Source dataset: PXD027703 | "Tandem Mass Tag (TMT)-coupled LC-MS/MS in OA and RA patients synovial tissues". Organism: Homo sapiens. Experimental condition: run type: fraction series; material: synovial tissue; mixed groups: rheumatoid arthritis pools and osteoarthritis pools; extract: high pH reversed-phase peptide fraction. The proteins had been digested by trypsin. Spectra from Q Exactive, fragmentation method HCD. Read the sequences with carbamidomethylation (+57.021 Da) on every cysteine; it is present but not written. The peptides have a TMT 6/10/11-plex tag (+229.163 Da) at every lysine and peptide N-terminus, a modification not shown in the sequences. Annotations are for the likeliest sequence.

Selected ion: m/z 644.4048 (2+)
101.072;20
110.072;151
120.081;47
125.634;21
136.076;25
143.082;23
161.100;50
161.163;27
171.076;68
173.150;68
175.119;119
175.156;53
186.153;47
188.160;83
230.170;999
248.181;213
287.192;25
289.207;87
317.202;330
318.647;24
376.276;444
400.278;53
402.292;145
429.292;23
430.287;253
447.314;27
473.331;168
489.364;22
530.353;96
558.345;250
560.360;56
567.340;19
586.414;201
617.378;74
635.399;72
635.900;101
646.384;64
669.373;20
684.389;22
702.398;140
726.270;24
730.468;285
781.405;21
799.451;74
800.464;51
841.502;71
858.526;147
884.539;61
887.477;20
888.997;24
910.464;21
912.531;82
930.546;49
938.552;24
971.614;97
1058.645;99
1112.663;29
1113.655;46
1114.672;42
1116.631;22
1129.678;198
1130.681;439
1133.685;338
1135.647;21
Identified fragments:
376.276 y1 +K
489.364 y2 +L
586.414 y3 +P
730.468 y5 +SG
858.526 y6 +Q
971.614 y7 +I
317.202 b1 +S
430.287 b2 +I
558.345 b3 +Q
702.398 b5 +SG
799.451 b6 +P
912.531 b7 +L
841.502 y6-NH3
684.389 b5-H2O
289.207 a1
402.292 a2
530.353 a3
884.539 a7
635.399 p-H2O++
101.072 Imm-Q
230.170 whole tag
635.900 p-H2O++ isotope
Candidates, best first:
  SIQSGPLK (99%)
Modifications: only the fixed ones | Elemental formula: C52[13C]8H104N12[15N]2O16 | Precursor error: -1.0 ppm | Matched intensity: 57% | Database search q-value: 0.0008 | Residues whose order the peaks leave open: S4-G5